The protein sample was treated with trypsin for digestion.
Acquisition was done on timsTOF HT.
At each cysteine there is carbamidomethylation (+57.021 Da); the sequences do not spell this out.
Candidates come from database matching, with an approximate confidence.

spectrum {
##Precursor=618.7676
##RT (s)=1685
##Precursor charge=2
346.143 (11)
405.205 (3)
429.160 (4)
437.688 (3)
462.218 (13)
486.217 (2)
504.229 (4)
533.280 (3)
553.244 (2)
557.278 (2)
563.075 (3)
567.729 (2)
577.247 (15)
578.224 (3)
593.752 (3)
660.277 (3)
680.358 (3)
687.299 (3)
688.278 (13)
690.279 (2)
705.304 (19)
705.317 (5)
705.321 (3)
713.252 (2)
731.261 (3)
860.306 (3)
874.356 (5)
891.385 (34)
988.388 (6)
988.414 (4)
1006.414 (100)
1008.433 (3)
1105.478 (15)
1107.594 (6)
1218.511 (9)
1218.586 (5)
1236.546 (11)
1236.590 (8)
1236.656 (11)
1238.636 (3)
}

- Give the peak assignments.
  y4 = 462.218; y5 +D = 577.247; y6 +Q = 705.304; y7 +W = 891.385; y8 +D = 1006.414; y9 +V = 1105.478; y9^2+ = 553.244; b3 +MVD = 346.143; b5 +WQ = 660.277; y6-H2O = 687.299; y6-NH3 = 688.278; y7-NH3 = 874.356; y7-NH3^2+ = 437.688

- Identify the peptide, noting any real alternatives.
  MVDWQDGEEK
ID confidence: 99%

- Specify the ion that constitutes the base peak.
  m/z 1006.414 is due to y8, that is, the last 8 residues (DWQDGEEK), charge 1+.